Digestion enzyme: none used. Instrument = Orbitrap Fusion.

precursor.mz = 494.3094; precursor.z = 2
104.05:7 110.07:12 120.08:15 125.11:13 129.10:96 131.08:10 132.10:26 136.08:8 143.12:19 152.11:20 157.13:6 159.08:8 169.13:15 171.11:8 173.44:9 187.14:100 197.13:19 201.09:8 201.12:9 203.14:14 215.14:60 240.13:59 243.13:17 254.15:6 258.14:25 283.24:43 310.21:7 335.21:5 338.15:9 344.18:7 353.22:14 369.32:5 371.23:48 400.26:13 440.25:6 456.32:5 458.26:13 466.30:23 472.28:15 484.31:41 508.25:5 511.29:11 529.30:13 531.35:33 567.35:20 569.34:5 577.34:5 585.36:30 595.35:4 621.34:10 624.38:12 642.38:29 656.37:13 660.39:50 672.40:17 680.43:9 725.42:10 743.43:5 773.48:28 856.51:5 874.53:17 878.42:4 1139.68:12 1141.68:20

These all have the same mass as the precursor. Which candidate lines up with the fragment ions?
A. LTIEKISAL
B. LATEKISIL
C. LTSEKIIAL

LTIEKISAL, labeled A. Per candidate, the matched b and y ions number 9 for A, 4 for B and 7 for C.

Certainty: confident, 99%
Ion assignments: 132.10 y1 +L; 203.14 y2 +A; 531.35 y5 +KIS; 660.39 y6 +E; 773.48 y7 +I; 874.53 y8 +T; 215.14 b2 +LT; 585.36 b5 +IEK; 856.51 b8 +ISA; 642.38 y6-18; 197.13 b2-18; 310.21 b3-18; 567.35 b5-18; 680.43 b6-18; 187.14 a2; 344.18 internal TIE; 353.22 internal IEK-18; 371.23 internal IEK; 400.26 internal KISA; 458.26 internal EKIS; 484.31 internal IEKI